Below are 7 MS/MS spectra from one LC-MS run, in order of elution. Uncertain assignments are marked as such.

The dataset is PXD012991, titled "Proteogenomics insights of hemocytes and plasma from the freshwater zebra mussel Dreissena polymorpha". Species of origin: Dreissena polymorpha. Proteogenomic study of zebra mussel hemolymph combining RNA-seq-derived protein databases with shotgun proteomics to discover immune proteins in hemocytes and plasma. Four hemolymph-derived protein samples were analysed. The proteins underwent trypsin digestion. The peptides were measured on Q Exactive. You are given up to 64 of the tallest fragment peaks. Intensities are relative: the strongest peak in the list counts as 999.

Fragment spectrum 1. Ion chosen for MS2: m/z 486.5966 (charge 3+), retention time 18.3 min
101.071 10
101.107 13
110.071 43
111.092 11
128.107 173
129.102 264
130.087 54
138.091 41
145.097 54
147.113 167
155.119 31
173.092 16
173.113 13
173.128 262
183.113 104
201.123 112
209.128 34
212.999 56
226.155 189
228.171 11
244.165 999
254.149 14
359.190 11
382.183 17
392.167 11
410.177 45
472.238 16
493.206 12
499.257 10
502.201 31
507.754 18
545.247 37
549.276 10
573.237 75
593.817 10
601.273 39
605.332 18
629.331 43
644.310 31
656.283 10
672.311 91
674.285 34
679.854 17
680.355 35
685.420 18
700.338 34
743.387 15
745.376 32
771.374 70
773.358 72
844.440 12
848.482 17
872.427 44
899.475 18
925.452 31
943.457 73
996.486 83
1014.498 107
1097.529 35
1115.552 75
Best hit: FTGLHTK[Carbamyl]ADIPSK
Posterior probability: 0.20
Next best: [Carbamyl]-FTGLHTKADIPSK (0.10)
The fragments leave the site open.
Fragment assignments under the best match:
immonium K: 101.11
immonium H: 110.07
y1-H2O: 129.10
y1-NH3: 130.09
y1: 147.11
b9++: 507.75
y11++: 605.33
b8: 899.48
b9-H2O: 996.49
b9: 1014.50

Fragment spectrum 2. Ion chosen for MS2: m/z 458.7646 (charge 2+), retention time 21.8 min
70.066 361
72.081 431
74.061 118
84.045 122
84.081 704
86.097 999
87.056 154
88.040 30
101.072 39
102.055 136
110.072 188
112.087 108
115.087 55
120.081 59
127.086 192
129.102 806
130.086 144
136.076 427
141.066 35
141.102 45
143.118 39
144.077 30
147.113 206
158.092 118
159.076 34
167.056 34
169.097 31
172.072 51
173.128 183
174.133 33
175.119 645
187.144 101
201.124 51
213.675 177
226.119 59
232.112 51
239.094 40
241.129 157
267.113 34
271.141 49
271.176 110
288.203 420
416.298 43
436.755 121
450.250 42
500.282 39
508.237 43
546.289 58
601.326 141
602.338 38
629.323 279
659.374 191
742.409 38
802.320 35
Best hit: TRLEEIR
Posterior probability: 0.75
Fragment assignments:
a1: 74.06
immonium E-H2O: 84.05
immonium L/I: 86.10
immonium E: 102.06
immonium R-NH3: 112.09
y1-NH3: 158.09
y1: 175.12
b2-NH3: 241.13
y2-NH3: 271.18
y2: 288.20
p-NH3++: 450.25
b4: 500.28
y4: 546.29
a5: 601.33
b5: 629.32
y5: 659.37
b6: 742.41

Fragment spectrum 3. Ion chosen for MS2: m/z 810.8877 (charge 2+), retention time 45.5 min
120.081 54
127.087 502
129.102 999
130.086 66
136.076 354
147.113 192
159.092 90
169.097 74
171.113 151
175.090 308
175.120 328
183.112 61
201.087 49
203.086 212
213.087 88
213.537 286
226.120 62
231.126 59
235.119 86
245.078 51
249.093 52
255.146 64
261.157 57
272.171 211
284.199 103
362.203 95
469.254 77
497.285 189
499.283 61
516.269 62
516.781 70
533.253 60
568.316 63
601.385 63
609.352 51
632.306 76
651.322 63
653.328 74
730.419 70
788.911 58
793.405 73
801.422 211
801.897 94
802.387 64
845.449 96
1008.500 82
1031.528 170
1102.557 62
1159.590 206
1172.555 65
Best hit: AMEEGAWDEANRLK isolated at M+1
Posterior probability: 0.90
PTMs: none
Matched intensity: 38%
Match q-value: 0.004
Source protein: Oxysterol-binding protein (DPMN_100244, A0A9D4LFJ3)
Fragment assignments:
y1-H2O: 129.10
y1-NH3: 130.09
y1: 147.11
immonium W: 159.09
a2: 175.09
b2: 203.09
y8++: 516.27
y5: 601.39
y6: 730.42
y7: 845.45
y8: 1031.53
y9: 1102.56
y10: 1159.59

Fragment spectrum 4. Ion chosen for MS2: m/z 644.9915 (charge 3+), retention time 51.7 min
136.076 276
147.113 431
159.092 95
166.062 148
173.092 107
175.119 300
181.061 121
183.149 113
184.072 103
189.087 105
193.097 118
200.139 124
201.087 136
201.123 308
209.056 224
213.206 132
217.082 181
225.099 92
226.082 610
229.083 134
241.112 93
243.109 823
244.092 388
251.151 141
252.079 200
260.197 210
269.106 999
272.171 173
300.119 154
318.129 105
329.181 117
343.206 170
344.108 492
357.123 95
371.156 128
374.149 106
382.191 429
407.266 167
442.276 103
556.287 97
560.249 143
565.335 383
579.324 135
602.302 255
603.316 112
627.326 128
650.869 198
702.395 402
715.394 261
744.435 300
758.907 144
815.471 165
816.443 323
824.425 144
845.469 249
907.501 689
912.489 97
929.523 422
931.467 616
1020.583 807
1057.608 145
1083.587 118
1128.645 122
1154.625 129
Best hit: no confident match

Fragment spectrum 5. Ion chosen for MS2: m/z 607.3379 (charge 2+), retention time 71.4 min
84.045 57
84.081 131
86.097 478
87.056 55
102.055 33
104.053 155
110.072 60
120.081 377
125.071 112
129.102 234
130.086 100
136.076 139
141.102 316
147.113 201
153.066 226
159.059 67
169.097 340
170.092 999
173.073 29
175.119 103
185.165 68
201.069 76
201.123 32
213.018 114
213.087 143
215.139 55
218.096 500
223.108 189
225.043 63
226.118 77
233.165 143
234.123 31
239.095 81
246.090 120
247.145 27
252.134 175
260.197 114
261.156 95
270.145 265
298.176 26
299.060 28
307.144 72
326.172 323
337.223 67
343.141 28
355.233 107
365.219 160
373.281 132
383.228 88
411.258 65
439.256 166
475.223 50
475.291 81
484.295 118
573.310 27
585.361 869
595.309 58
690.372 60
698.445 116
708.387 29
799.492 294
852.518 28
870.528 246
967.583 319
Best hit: NMPATIPDILK isolated at M+1
Posterior probability: 0.99
PTMs: none
Matched intensity: 53%
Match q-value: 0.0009
Source protein: Dedicator of cytokinesis 1 (DPMN_068051, A0A9D3Z0D1)
Fragment assignments:
immonium K-NH3: 84.08
immonium L/I: 86.10
a1: 87.06
immonium M: 104.05
y1-H2O: 129.10
y1-NH3: 130.09
y1: 147.11
a2: 218.10
b2: 246.09
internal-PAT-H2O: 252.13
y2: 260.20
internal-PAT: 270.15
internal-IPD: 326.17
b3: 343.14
y3: 373.28
internal-PATI: 383.23
internal-IPDI: 439.26
y9-H2O++: 475.29
y9++: 484.30
y5: 585.36
internal-PATIPD: 595.31
y6: 698.45
y7: 799.49
y8-H2O: 852.52
y8: 870.53
y9: 967.58

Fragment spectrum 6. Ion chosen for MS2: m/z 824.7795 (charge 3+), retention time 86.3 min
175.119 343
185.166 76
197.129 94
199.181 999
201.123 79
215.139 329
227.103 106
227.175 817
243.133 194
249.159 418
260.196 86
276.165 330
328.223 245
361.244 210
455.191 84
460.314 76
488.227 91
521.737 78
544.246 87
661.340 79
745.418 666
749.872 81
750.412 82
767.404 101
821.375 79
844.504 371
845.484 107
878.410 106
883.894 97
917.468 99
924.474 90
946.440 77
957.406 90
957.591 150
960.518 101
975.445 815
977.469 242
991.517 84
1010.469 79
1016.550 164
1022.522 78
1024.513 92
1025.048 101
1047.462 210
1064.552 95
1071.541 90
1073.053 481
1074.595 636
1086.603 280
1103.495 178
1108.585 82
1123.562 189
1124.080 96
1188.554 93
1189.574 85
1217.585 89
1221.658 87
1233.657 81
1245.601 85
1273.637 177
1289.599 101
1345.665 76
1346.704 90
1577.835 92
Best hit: LLTPENNIVQEIEIVGNNVTLK with a sodium ion in place of a proton (+21.982 Da) (unlocalised)
Posterior probability: 0.90
Source protein: Uncharacterized protein (DPMN_194090, A0A9D3Y3I4)
Fragment assignments:
a2: 199.18
b2: 227.18
y2: 260.20
b3: 328.22
y3: 361.24
internal-PENN: 455.19
y4: 460.31
y7: 745.42
y8: 844.50
y9: 957.59
y19-NH3++: 1064.55
y19++: 1073.05
y10: 1108.59
y11: 1221.66
b11-H2O: 1233.66
y14: 1577.84

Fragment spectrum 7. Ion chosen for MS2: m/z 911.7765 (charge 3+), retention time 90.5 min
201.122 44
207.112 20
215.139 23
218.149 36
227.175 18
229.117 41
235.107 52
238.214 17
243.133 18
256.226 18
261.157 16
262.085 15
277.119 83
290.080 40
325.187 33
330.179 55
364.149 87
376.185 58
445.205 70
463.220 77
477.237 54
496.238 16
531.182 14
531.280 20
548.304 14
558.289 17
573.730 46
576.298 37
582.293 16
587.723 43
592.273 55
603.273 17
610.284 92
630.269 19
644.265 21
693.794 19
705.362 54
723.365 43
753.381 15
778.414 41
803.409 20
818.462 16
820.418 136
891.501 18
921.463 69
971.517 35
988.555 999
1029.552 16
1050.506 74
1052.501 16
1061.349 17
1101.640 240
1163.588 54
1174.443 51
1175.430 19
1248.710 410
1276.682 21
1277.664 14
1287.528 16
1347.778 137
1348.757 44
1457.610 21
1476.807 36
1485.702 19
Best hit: C[Carbamidomethyl]ETSGNFENLLVALLETPINYDAK, carrying a sodium ion in place of a proton (+21.982 Da) at an undetermined site
Posterior probability: 0.90
Fragment assignments:
y2-NH3: 201.12
y2: 218.15
a2: 262.09
b2: 290.08
internal-PIN: 325.19
y4: 496.24
y10++: 582.29
y5-H2O: 592.27
internal-PINYD: 603.27
y5: 610.28
y6-H2O: 705.36
y6: 723.37
y7: 820.42
y8: 921.46
y9: 1050.51
b9: 1061.35
y10: 1163.59
b10: 1174.44
y11: 1276.68
b11: 1287.53